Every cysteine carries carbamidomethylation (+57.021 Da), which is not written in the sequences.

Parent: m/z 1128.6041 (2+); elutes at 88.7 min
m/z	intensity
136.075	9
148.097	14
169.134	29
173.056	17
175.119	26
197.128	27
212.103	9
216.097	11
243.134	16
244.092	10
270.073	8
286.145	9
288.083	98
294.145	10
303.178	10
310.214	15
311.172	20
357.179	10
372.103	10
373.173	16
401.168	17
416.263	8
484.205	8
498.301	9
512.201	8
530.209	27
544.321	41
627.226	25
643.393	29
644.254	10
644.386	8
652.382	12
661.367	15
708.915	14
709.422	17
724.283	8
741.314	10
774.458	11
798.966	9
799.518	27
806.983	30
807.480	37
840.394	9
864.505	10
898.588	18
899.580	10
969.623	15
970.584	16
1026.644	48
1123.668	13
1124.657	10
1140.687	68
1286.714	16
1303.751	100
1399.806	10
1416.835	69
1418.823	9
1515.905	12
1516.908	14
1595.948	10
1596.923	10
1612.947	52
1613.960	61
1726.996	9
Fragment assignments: 175.119 -> y1, 303.178 -> y2, 416.263 -> y3, 544.321 -> y5, 643.393 -> y6, 799.518 -> y7, 898.588 -> y8, 969.623 -> y9, 1026.644 -> y10, 1140.687 -> y11, 1303.751 -> y12, 652.382 -> y12 2+, 1416.835 -> y13, 708.915 -> y13 2+, 1515.905 -> y14, 1612.947 -> y15, 806.983 -> y15 2+, 1726.996 -> y16, 173.056 -> b2, 288.083 -> b3, 401.168 -> b4, 530.209 -> b5, 644.254 -> b6, 741.314 -> b7, 1123.668 -> y11-NH3, 1286.714 -> y12-NH3, 1399.806 -> y13-NH3, 270.073 -> b3-H2O, 512.201 -> b5-H2O, 627.226 -> b6-NH3, 724.283 -> b7-NH3, 373.173 -> a4, 169.134 -> internal PV-CO, 197.128 -> internal PV, 212.103 -> internal NP, 216.097 -> internal EN-CO, 243.134 -> internal LE, 244.092 -> internal EN, 310.214 -> internal PVL, 311.172 -> internal NPV, 357.179 -> internal LEN, 136.075 -> immonium Y, 709.422 -> y13 2+ iso1, 807.480 -> y15 2+ iso1, 1516.908 -> y14 iso1, 1613.960 -> y15 iso1
Candidates:
  DGDLENPVLYNGAVK[+28.0313]VGAIQR, 90%
Mods: dimethylation on K15
Calculated mass: 2255.1910 Da
Matched intensity: 86%
Backbone bonds with an ion: 18 of 20
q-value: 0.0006
Protein match: Endoplasmic reticulum resident protein 29 (Erp29, P57759)
Residues: 125-145

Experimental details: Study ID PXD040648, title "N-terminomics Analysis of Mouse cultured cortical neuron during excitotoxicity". The biological source of the sample is Mus musculus. Experimental condition: strain: C57BL/6; material: primary cortical neurons (embryonic, 7 days in vitro); medium: neurobasal medium with B27; extract: N-terminal peptide enrichment (TAILS); fraction: fraction 1. The proteins underwent trypsin digestion. The spectra come from LTQ Orbitrap, and fragmentation was by HCD.